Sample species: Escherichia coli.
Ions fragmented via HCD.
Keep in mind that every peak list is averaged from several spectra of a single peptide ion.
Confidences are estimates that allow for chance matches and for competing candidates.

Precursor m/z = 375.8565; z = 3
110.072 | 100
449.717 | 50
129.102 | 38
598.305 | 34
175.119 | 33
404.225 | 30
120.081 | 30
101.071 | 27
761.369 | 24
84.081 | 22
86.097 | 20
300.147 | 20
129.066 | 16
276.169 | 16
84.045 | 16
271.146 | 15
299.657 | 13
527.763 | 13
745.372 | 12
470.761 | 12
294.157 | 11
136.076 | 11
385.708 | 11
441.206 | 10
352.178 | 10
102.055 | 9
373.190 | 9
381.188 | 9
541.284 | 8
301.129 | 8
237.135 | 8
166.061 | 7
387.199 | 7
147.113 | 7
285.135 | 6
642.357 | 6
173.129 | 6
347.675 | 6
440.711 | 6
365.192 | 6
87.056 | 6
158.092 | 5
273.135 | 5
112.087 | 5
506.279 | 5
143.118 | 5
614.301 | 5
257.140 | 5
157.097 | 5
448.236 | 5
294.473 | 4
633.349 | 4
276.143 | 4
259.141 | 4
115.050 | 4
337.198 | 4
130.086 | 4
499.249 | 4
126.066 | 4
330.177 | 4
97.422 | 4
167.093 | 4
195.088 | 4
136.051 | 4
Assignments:
y(1): 175.119
y(2): 276.169
y(3): 404.225
y(4): 541.284
y(4)++: 271.146
y(5): 598.305
y(5)++: 299.657
y(6): 745.372
y(6)++: 373.190
y(7)++: 449.717
y(7)+++: 300.147
y(8)++: 499.249
y(9)++: 527.763
y(9)+++: 352.178
b(2): 129.066
b(4): 381.188
y(1)-NH3: 158.092
y(2)-NH3: 259.141
y(3)-NH3: 387.199
y(7)-H2O++: 440.711
y(7)-NH3++: 441.206
a(2): 101.071
int GV-CO: 129.102
int GV: 157.097
int GH-CO: 167.093
int GH: 195.088
int H(ox)F-CO: 273.135
int H(ox)F: 301.129
immonium Q-NH3: 84.045
immonium H: 110.072
immonium R-NH3: 112.087
immonium F: 120.081
Peptide matches:
1. AGVH(ox)FGHQTR	99%
Elemental formula: C48H72N18O14; Monoisotopic mass: 1124.5475 Da; Cleavages seen: 9 of 9; From protein: Small ribosomal subunit protein uS2 (rpsB, P0A7V0); Location: 12-21; Stretches of unproven order: none